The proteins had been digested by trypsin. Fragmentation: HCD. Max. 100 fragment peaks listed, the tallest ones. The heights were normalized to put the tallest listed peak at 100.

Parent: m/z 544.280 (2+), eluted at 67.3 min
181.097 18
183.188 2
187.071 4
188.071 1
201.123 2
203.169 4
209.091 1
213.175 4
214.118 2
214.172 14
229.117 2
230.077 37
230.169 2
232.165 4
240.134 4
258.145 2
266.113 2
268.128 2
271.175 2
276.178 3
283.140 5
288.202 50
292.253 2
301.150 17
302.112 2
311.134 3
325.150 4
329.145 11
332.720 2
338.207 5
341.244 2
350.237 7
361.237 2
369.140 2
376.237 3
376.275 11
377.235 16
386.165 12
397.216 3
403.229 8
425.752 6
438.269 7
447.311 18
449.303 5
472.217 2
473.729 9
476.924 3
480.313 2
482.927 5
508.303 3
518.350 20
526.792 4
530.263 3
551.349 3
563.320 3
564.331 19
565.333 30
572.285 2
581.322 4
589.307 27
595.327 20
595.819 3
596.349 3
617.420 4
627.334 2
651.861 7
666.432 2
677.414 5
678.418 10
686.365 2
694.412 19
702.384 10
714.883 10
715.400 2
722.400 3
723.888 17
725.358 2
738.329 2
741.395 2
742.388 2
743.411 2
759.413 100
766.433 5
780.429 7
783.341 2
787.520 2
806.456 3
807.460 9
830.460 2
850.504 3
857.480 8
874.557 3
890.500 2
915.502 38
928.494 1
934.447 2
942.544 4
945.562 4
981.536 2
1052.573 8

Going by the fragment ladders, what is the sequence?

Given a precursor m/z of 544.280 and a charge of 2+, the neutral mass equals 1086.545 Da.

From a start of water plus a proton (19.018), the y ions read from the C-terminal end:
y2 288.202: +269.184 = a gap (could be L/I + R, in either order)
y3 403.229: +115.027 = D
y4 589.307: +186.078 = W
y6 759.413: +170.106 = a gap (could be A + V, or G + L/I, in either order)
y? 915.502: +156.089 = a gap (could be R, or G + V, in either order)
From the final y ion to the whole peptide (MH+): 172.05 = a gap (could be D + G, in either order)

Beginning at a proton (1.007), read the b ions from the N-terminus:
b2 230.077: +229.070 = a gap (could be D + N, in either order)
b3 329.145: +99.068 = V
b4 386.165: +57.020 = G

The complement of y 915.502 lies 57.02 from b 230.077: G
The complement of y 589.307 lies 113.09 from b 386.165: L/I

That gives <172.05>GVGLWD<269.184>; these steps do not settle the rest. I and L are not distinguished.

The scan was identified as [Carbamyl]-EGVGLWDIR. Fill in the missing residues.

The gap of 172.05 is [Carbamyl]-E, calculated 172.048.
The gap of 269.184 is IR, calculated 269.185.
The whole peptide comes to 1086.546 Da, against 1086.545 measured.

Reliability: high, 99%
Ion assignments: y6 at 759.413, y2 at 288.202, y8 at 915.502, b2 at 230.077, y4 at 589.307, a3 at 301.150, b4 at 386.165, b3 at 329.145, y3 at 403.229, b3-H2O at 311.134, int. WD at 302.112, y6-NH3 at 742.388, int. GLWD at 472.217, y2-NH3 at 271.175, int. DI-CO at 201.123, int. DI at 229.117, y6-H2O at 741.395, y4-NH3 at 572.285, int. GVG at 214.118